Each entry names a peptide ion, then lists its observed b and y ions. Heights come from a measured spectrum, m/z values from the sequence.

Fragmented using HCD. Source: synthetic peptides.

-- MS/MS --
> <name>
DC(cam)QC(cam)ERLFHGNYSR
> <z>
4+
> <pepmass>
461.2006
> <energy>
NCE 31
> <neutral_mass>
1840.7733
| Peak | m/z (Th) | RA | label |
| ----- | ----- | ----- | ----- |
| 1 | 175.119 | 115 | y1 |
| 2 | 262.151 | 96 | y2 |
| 3 | 276.065 | 154 | b2 |
| 4 | 367.172 | 327 | y6²⁺ |
| 5 | 383.869 | 77 | y9³⁺ |
| 6 | 425.214 | 173 | y3 |
| 7 | 426.883 | 154 | y10³⁺ |
| 8 | 440.707 | 58 | y7²⁺ |
| 9 | 480.226 | 653 | y11³⁺ |
| 10 | 522.913 | 403 | y12³⁺ |
| 11 | 539.257 | 211 | y4 |
| 12 | 575.299 | 96 | y9²⁺ |
| 13 | 576.256 | 154 | y13³⁺ |
| 14 | 596.279 | 999 | y5 |
| 15 | 639.821 | 115 | y10²⁺ |
| 16 | 719.836 | 192 | y11²⁺ |
| 17 | 733.338 | 192 | y6 |

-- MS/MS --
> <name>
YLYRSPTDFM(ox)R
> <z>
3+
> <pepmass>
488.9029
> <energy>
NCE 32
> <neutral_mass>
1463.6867
| Peak | m/z (Th) | RA | label |
| ----- | ----- | ----- | ----- |
| 1 | 175.119 | 103 | y1 |
| 2 | 277.155 | 103 | b2 |
| 3 | 322.154 | 17 | y2 |
| 4 | 469.223 | 190 | y3 |
| 5 | 513.245 | 52 | y8²⁺ |
| 6 | 584.250 | 103 | y4 |
| 7 | 594.777 | 999 | y9²⁺ |
| 8 | 596.319 | 17 | b4 |
| 9 | 651.319 | 448 | y10²⁺ |
| 10 | 683.351 | 34 | b5 |
| 11 | 685.297 | 34 | y5 |
| 12 | 782.350 | 34 | y6 |
| 13 | 869.382 | 34 | y7 |

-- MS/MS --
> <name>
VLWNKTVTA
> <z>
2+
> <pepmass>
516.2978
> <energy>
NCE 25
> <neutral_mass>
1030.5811
| Peak | m/z (Th) | RA | label |
| ----- | ----- | ----- | ----- |
| 1 | 191.103 | 330 | y2 |
| 2 | 213.160 | 380 | b2 |
| 3 | 290.171 | 10 | y3 |
| 4 | 399.239 | 30 | b3 |
| 5 | 410.222 | 190 | y7²⁺ |
| 6 | 466.764 | 100 | y8²⁺ |
| 7 | 471.774 | 70 | b8²⁺ |
| 8 | 513.282 | 20 | b4 |
| 9 | 519.314 | 60 | y5 |
| 10 | 633.357 | 190 | y6 |
| 11 | 641.377 | 20 | b5 |
| 12 | 742.425 | 70 | b6 |
| 13 | 819.436 | 999 | y7 |
| 14 | 841.493 | 210 | b7 |
| 15 | 932.520 | 90 | y8 |
| 16 | 942.541 | 50 | b8 |

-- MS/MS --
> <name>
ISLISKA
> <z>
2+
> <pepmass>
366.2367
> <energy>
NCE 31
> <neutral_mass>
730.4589
| Peak | m/z (Th) | RA | label |
| ----- | ----- | ----- | ----- |
| 1 | 201.123 | 829 | b2 |
| 2 | 218.150 | 529 | y2 |
| 3 | 266.179 | 20 | y5²⁺ |
| 4 | 305.182 | 999 | y3 |
| 5 | 314.207 | 210 | b3 |
| 6 | 418.266 | 390 | y4 |
| 7 | 531.350 | 250 | y5 |
| 8 | 618.382 | 519 | y6 |

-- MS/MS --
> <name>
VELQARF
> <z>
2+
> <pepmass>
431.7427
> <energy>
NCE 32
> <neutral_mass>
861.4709
| Peak | m/z (Th) | RA | label |
| ----- | ----- | ----- | ----- |
| 1 | 166.086 | 130 | y1 |
| 2 | 229.118 | 370 | b2 |
| 3 | 317.687 | 20 | y5²⁺ |
| 4 | 322.187 | 40 | y2 |
| 5 | 393.224 | 200 | y3 |
| 6 | 521.283 | 350 | y4 |
| 7 | 634.367 | 999 | y5 |
| 8 | 697.399 | 10 | b6 |
| 9 | 763.410 | 470 | y6 |